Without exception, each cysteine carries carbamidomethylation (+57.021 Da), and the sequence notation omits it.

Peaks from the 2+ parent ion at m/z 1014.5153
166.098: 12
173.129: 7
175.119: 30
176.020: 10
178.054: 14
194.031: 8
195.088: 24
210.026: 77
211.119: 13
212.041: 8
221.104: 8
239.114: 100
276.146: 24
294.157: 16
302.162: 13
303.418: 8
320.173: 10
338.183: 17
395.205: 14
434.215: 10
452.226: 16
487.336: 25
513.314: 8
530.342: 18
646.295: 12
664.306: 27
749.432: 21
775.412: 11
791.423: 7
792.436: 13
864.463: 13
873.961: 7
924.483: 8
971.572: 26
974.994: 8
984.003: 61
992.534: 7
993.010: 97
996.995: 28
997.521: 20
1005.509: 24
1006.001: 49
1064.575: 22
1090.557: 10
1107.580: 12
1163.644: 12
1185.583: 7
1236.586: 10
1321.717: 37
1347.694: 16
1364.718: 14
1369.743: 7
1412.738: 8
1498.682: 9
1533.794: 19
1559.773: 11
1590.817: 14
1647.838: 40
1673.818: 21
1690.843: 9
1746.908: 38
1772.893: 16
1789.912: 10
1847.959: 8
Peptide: HTVGGPDGTVTVDFDK(+43.01)LAR
Conf.: fairly confident
Monoisotopic mass: 2027.0072 Da
Mass error: +4.4 ppm
Bonds covered: 9 of 18
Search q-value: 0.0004
Organism: Candidatus Nitrospira
Order not shown by the fragments: H1-T2, P6-D7, G8-V10, T11-D13, F14-D15, K16-A18
Explained peaks: y1 = 175.119, y4 = 530.342, y6 = 792.436, y9 = 1107.580, y12 = 1364.718, y16 = 1690.843, y17 = 1789.912, b2 = 239.114, b3 = 338.183, b4 = 395.205, b5 = 452.226, b7 = 664.306, b13 = 1236.586, b15 = 1498.682, y4-NH3 = 513.314, y6-NH3 = 775.412, y9-NH3 = 1090.557, y12-NH3 = 1347.694, y14-NH3 = 1559.773, y16-NH3 = 1673.818, y17-NH3 = 1772.893, b2-H2O = 221.104, b3-H2O = 320.173, b5-H2O = 434.215, b7-H2O = 646.295, a2 = 211.119, prec-H2O++ = 1005.509, prec-NH3++ = 1006.001

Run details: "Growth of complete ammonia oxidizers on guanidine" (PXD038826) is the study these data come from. The sample comes from Candidatus Nitrospira inopinata. The digesting enzyme was trypsin. Run on Q Exactive HF, fragmented with HCD.